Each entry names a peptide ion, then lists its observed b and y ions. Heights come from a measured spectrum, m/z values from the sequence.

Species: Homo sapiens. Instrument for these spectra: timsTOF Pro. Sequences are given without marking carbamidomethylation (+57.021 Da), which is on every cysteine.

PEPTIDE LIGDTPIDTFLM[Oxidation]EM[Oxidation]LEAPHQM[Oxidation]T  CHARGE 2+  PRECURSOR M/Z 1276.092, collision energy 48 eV
399.224 960 b4
500.271 675 b5
532.218 675 y4
597.324 130 b6
629.271 999 y5
700.308 700 y6
710.408 363 b7
825.435 636 b8
829.351 818 y7
926.483 545 b9
942.435 130 y8
1218.513 688 y10

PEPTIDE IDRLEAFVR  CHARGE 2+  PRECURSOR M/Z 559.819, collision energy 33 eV
385.219 932 b3
621.336 999 y5
627.346 985 b5
698.383 702 b6
734.420 338 y6
845.452 648 b7
944.520 149 b8

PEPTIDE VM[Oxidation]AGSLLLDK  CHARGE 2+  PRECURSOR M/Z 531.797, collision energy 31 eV
247.111 666 b2
262.140 786 y2
318.148 284 b3
375.224 922 y3
462.202 295 b5
488.308 770 y4
575.286 453 b6
601.392 590 y5
688.370 186 b7
688.424 279 y6
745.445 944 y7
816.483 999 y8
916.481 388 b9
963.518 213 y9

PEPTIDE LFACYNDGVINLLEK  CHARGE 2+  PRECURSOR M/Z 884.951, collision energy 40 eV
261.160 879 b2
276.155 507 y2
332.197 367 b3
389.239 362 y3
492.228 999 b4
502.324 333 y4
616.366 844 y5
655.291 680 b5
729.451 787 y6
769.334 314 b6
828.519 241 y7
884.361 372 b7
885.540 348 y8
941.382 217 b8
1000.567 280 y9
1040.451 125 b9
1114.610 246 y10
1153.535 48 b10
1267.578 111 b11
1277.674 140 y11
1437.704 265 y12
1508.741 222 y13
1655.810 125 y14

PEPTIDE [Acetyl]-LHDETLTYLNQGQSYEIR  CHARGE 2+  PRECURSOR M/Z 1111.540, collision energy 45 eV
293.161 171 b2
408.188 356 b3
417.246 349 y3
537.230 267 b4
580.309 459 y4
638.278 164 b5
667.341 356 y5
751.362 294 b6
795.400 452 y6
852.410 144 b7
852.421 999 y7
980.480 438 y8
1015.473 527 b8
1094.522 376 y9
1128.557 315 b9
1207.607 280 y10
1370.659 308 b11
1370.670 274 y11
1471.718 75 y12
1584.802 267 y13

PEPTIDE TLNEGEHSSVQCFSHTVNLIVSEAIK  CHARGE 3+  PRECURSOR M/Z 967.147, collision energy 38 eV
331.234 425 y3
458.225 627 b4
460.277 999 y4
547.309 627 y5
759.461 744 y7
781.348 372 b7
868.380 234 b8
872.545 850 y8
923.480 553 y16 2+
957.426 808 b17 2+
1085.656 234 y10
1186.704 128 y11
1221.608 287 y22 2+
1343.151 563 y24 2+

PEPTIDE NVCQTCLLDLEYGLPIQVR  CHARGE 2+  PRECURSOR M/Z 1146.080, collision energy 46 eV
274.187 277 y2
374.149 102 b3
402.246 238 y3
502.208 212 b4
515.330 73 y4
603.255 234 b5
612.383 999 y5
725.467 96 y6
763.286 108 b6
782.488 348 y7
876.370 120 b7
945.552 242 y8
989.454 122 b8
1074.594 138 y9
1104.481 142 b9
1187.678 20 y10
1217.565 145 b10
1302.705 98 y11
1346.608 145 b11
1415.789 75 y12
1509.671 83 b12
1528.873 69 y13
1679.777 20 b14
1688.904 53 y14

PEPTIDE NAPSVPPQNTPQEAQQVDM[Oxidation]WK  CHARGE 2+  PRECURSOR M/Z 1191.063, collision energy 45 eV
370.172 999 b4
469.241 523 b5
595.254 627 y4
694.323 349 y5
1021.477 256 y8
1150.520 616 y9

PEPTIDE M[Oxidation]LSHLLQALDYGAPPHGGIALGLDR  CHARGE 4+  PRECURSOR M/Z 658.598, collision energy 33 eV
261.127 190 b2
290.146 302 y2
348.159 137 b3
356.197 271 b6 2+
403.230 134 y3
420.226 350 b7 2+
455.744 246 b8 2+
460.251 162 y4
485.218 213 b4
504.783 489 y10 2+
512.286 185 b9 2+
553.309 692 y11 2+
569.800 223 b10 2+
573.336 238 y5
598.302 314 b5
601.836 999 y12 2+
637.354 223 y13 2+
644.373 152 y6
665.865 631 y14 2+
679.842 140 b12 2+
711.386 449 b6
747.397 223 y15 2+
757.457 188 y7
804.910 489 y16 2+
814.478 180 y8
839.444 350 b7
861.452 155 y17 2+
871.500 266 y9
896.971 213 y18 2+
910.482 436 b8
1008.559 142 y10
1023.566 68 b9
1105.611 160 y11
1138.593 33 b10
1202.664 71 y12
1301.656 134 b11
1330.723 25 y14
1493.786 145 y15

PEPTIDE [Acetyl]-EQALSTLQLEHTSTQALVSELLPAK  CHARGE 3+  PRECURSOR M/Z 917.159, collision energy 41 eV
218.150 330 y2
300.119 368 b2
315.203 574 y3
371.156 999 b3
428.287 287 y4
484.240 445 b4
541.371 48 y5
571.272 124 b5
584.850 392 y11 2+
670.413 134 y6
672.320 315 b6
678.890 359 y13 2+
740.868 258 b13 2+
757.445 425 y7
785.404 120 b7
797.944 282 y15 2+
855.421 330 b15 2+
856.514 339 y8
862.465 406 y16 2+
890.939 354 b16 2+
913.463 177 b8
919.007 296 y17 2+
947.481 287 b17 2+
969.598 186 y9
983.036 268 y18 2+
997.015 234 b18 2+
1039.578 177 y19 2+
1040.635 167 y10
1090.102 406 y20 2+
1133.618 492 y21 2+
1161.595 287 b21 2+
1168.694 182 y11
1190.160 287 y22 2+
1225.679 287 y23 2+
1356.773 120 y13
1581.776 182 b14
1594.880 287 y15

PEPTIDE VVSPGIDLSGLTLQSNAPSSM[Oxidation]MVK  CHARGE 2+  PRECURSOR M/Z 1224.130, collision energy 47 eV
524.257 505 y4
553.334 999 b6
668.361 231 b7
781.445 494 b8
795.374 789 y7
868.477 652 b9
925.499 494 b10
1038.583 558 b11
1067.486 568 y10
1195.545 610 y11
1252.715 505 b13
1308.629 620 y12
1380.773 221 b14